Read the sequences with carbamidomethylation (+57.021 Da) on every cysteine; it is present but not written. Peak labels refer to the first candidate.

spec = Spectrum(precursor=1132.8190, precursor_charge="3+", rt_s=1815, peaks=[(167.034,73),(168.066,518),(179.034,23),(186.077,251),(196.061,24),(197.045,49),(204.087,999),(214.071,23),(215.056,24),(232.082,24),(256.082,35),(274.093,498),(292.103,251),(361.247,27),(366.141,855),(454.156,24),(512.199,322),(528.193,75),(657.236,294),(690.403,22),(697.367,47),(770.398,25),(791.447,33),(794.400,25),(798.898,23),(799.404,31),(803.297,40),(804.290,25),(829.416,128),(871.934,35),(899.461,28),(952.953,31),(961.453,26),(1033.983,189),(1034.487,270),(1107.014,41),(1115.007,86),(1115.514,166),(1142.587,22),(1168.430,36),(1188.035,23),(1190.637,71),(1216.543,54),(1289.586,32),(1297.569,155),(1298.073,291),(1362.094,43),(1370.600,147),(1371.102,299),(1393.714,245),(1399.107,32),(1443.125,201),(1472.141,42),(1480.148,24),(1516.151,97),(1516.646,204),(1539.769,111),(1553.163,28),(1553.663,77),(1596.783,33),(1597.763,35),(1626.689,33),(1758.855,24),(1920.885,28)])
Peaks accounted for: y3 = 361.247, y6 = 690.403, y7 = 791.447, HexNAc-2H2O = 168.066, HexNAc-H2O = 186.077, HexNAc = 204.087, NeuAc-H2O = 274.093, NeuAc = 292.103, HexHexNAc = 366.141, HexHexNAcFuc = 512.199, Hex2HexNAc = 528.193, HexHexNAcNeuAc = 657.236, Y1 2+ = 697.367, Y1+Fuc 2+ = 770.398, Y2 2+ = 798.898, Y2+Fuc 2+ = 871.934, Y0 = 1190.637, Y1 = 1393.714, Y1+Fuc = 1539.769, Y2 = 1596.783, Y3 = 1758.855, Y4 = 1920.885, Y2 2+ isotope = 799.404
Proposed peptides: {"WNVTSLETLK with an N-glycan of about 2206 Da, composition not settled": "90%"}
Precursor neutral mass: 3395.435 Da

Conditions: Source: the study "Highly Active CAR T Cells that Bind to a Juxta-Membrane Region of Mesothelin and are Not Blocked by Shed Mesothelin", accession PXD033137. organism=Homo sapiens. Conditions of this sample: extract: anti-MSLN affinity-purified shed MSLN, trypsin digest; fraction: fraction 5. Cleaved with trypsin. Data acquired on Orbitrap Fusion.